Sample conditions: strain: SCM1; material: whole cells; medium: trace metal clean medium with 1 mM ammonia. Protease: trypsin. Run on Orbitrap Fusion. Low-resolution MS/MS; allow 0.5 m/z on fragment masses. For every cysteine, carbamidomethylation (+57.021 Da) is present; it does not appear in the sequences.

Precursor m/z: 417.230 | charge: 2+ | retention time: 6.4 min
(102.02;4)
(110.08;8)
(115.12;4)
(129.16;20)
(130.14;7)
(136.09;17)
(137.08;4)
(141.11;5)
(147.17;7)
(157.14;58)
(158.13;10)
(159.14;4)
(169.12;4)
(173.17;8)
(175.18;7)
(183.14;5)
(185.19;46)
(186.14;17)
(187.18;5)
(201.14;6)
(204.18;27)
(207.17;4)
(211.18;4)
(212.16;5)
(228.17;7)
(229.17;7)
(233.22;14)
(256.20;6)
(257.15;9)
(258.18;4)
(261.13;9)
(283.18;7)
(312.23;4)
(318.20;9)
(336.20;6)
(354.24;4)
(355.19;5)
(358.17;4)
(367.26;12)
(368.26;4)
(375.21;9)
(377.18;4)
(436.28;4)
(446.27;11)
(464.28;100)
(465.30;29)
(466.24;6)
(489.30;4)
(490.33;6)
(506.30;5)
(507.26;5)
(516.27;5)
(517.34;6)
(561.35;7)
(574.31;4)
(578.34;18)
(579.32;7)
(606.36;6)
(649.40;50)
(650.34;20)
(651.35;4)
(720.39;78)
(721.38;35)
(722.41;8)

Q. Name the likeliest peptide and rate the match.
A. IAANPYGK (prob. 0.99)

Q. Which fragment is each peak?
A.
- 129.16: y1-18
- 136.09: immonium Y
- 147.17: y1
- 157.14: a2
- 185.19: b2
- 204.18: y2
- 228.17: a3
- 256.20: b3
- 367.26: y3
- 368.26: y3 M+1
- 446.27: y4-18
- 464.28: y4
- 465.30: y4 M+1
- 561.35: y5-17
- 578.34: y5
- 579.32: y5 M+1
- 649.40: y6
- 650.34: y6 M+1
- 720.39: y7
- 721.38: y7 M+1

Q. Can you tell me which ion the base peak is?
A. mz=464.28; ion=y4; description=the last 4 residues (PYGK), charge 1+

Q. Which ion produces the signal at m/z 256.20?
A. The ion at m/z 256.20 is b3, corresponding to the first 3 residues (IAA), charge 1+.

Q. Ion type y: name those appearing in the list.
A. y1, y2, y3, y4, y5, y6 and y7.

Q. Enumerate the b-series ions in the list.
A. b2 and b3.